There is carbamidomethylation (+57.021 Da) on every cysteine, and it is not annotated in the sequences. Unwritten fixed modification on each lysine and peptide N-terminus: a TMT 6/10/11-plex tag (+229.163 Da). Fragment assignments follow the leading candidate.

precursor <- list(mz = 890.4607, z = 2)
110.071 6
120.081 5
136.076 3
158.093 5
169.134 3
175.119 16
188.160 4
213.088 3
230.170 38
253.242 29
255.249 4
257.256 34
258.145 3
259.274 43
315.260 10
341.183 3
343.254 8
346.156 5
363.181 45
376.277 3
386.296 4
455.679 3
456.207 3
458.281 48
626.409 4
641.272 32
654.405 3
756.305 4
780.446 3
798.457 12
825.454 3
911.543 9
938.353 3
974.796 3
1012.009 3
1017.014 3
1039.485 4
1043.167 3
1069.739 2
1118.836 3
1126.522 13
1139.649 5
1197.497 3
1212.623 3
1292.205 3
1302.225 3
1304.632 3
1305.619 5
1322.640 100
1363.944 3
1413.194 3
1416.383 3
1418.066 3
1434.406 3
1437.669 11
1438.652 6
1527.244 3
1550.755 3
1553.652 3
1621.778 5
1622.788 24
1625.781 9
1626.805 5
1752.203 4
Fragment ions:
175.119  y1
363.181  y3
641.272  y5
756.305  y6
1039.485  y9
1126.522  y10
1322.640  y12
1437.669  y13
343.254  b1
458.281  b2
654.405  b4
798.457  b6
911.543  b7
1139.649  b9
158.093  y1-NH3
346.156  y3-NH3
1304.632  y12-H2O
1305.619  y12-NH3
780.446  b6-H2O
315.260  a1
626.409  a4
213.088  internal-DP
258.145  internal-SGL
341.183  internal-PVSG
136.076  immonium Y
230.170  whole tag
Leading candidate: IDPVSGLIDYDGMR (very high, 99%)
Modified residues: only the fixed ones | Molecular formula: C75[13C]4H127N18[15N]O25S | Explained intensity: 61% | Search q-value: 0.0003 | Protein match: Serine hydroxymethyltransferase (MGAL_10B048734, A0A8B6GKD8) | Taxon: Mytilus galloprovincialis | Order taken from the database: P3-V4, Y10-D11, G12-M13

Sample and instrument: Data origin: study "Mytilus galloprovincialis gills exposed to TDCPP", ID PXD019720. Sample source (organism): Mytilus galloprovincialis. Experimental condition: run type: fraction series; material: gills; mixed conditions: control, solvent control (acetone) and TDCPP 10 µg/L at 7 and 28 days; extract: high pH reversed-phase peptide fraction; fraction: fraction 4. Digestion: trypsin. MS/MS acquired on LTQ Orbitrap Elite.